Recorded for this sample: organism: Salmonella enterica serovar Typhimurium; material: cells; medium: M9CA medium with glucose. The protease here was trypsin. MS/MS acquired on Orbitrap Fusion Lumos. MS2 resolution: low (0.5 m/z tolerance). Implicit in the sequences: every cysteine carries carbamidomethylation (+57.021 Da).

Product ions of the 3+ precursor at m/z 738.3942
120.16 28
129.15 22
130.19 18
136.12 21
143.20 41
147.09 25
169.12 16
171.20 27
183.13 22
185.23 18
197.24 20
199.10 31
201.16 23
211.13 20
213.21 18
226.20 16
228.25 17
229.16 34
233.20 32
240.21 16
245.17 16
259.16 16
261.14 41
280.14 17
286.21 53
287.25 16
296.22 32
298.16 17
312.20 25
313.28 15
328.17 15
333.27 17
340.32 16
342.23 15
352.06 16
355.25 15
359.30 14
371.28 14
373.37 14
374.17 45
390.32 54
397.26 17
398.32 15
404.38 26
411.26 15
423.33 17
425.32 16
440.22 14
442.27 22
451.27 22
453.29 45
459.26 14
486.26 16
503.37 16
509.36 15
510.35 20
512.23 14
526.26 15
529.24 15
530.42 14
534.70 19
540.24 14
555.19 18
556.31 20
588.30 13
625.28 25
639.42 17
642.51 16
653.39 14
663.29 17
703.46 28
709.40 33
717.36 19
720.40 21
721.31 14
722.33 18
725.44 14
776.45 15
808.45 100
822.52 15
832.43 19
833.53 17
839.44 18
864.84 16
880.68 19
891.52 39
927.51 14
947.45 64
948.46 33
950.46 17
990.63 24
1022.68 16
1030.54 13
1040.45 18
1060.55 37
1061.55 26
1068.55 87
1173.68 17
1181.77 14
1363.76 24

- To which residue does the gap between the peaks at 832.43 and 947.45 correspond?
  Measured gap 115.02 versus residue mass 115.03: a match to aspartate (D).

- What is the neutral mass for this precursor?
  Using (m/z − 1.00728) × 3, the mass is 2212.161 Da.

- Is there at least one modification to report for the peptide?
  No, there is none to report.

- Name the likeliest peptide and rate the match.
  1. GLDLSPTNELLIDESLIGWK	99%

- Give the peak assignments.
  - y1, 147.09
- y2, 333.27
- y3, 390.32
- y4, 503.37
- y6, 703.46
- y7, 832.43
- y8, 947.45
- y9, 1060.55
- y10, 1173.68
- y15²⁺, 864.84
- b2, 171.20
- b3, 286.21
- b5, 486.26
- b9, 927.51
- b10, 1040.45
- y1-H2O, 129.15
- a2, 143.20
- y8 iso1, 948.46
- y9 iso1, 1061.55

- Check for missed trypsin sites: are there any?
  No.

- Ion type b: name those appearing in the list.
  b2, b3, b5, b9 and b10.

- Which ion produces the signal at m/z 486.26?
  At m/z 486.26 the ion is b5, which denotes the first 5 residues (GLDLS), charge 1+.